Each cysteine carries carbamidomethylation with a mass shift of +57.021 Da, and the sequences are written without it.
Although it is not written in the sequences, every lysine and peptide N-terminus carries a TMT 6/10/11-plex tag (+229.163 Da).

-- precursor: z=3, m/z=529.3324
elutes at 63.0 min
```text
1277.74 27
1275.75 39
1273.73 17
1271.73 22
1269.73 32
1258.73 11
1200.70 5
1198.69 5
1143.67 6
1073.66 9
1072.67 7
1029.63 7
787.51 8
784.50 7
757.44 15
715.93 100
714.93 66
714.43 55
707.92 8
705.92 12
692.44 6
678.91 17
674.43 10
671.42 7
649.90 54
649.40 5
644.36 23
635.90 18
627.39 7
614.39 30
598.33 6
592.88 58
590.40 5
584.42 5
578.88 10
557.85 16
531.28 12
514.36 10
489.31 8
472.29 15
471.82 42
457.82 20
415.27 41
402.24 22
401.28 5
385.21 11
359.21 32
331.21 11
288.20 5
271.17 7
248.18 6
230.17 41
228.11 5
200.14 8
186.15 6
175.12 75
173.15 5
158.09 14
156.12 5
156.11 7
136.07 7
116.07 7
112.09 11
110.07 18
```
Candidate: EIKILENLR, probability 0.99
Molecular formula: C66[13C]8H130N16[15N]2O19 | Share of listed intensity explained: 45% | Bonds covered: 8 of 8 | Protein match: Casein kinase II subunit alpha (Csnk2a1, Q60737) | Location: 81-89 | Taxon: Mus musculus | Neutral mass: 1584.975 Da
Peak labels: {"175.12": "y1", "592.88": "b6(2+)", "649.90": "b7(2+)", "471.82": "b4(2+)", "415.27": "b3(2+)", "230.17": "intact tag", "359.21": "b1", "614.39": "y8(2+)", "644.36": "y5", "402.24": "y3", "557.85": "y7(2+)", "757.44": "y6", "472.29": "b2", "158.09": "y1-NH3", "531.28": "y4", "385.21": "y3-NH3", "331.21": "a1", "112.09": "Imm-R-NH3", "271.17": "y2-NH3", "288.20": "y2", "584.42": "IKI internal"}

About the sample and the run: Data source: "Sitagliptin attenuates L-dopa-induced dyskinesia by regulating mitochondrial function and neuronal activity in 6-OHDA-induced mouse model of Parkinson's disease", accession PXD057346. Material from Mus musculus was analysed. Experimental condition: run type: fraction series; material: striatum; mixed conditions: vehicle + L-dopa and sitagliptin + L-dopa; fraction: fraction 11. Proteins were digested with trypsin. Acquisition: HCD on Orbitrap Exploris 240.